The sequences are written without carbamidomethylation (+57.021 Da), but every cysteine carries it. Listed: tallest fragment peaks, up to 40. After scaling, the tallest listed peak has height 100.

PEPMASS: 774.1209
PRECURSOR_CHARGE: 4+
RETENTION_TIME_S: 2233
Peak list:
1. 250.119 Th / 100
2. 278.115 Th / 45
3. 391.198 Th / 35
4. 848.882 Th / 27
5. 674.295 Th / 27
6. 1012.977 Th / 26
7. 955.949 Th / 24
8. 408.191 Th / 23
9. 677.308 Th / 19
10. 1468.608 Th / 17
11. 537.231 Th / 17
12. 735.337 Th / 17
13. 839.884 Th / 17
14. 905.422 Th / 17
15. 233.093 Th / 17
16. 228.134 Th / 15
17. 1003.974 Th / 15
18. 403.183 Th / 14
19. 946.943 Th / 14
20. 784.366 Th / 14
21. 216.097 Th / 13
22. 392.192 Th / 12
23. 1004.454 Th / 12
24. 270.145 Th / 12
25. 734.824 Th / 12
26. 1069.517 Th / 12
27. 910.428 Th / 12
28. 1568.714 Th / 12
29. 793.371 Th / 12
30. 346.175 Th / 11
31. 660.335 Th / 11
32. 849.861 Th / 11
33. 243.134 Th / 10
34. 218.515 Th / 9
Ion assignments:
408.191 y3
537.231 y4
674.295 y5
910.428 y7
677.308 y11++
734.824 y12++
784.366 y13++
848.882 y14++
905.422 y15++
955.949 y16++
1012.977 y17++
278.115 b2
391.198 b3
793.371 b7
1069.517 b9
839.884 y14-H2O++
946.943 y16-H2O++
1003.974 y17-H2O++
1004.454 y17-NH3++
660.335 b6-H2O
250.119 a2
216.097 int(NT)
228.134 int(LN)
243.134 int(LE)
403.183 int(SSLD)
Hits:
* NYISSLDYLNTLEVDSLENHVHETCK | near certain
Modified residues: only the fixed ones
Calculated mass: 3092.4397 Da
Bonds covered: 14 of 25
Neutral mass: 3092.454 Da
Residues whose order the peaks leave open: N1-Y2, S4-D7, Y8-L9, S16-N19, H20-V21, T24-K26

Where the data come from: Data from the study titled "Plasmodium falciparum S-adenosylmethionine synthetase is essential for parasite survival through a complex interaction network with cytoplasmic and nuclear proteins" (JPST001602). Sample conditions: organism: Plasmodium falciparum; strain: NF54; extract: streptavidin pull-down of biotinylated proteins; method: nanoLC-MS/MS Orbitrap Exploris 480 DDA positive mode. Proteolysis: trypsin. Method used for fragmentation: HCD.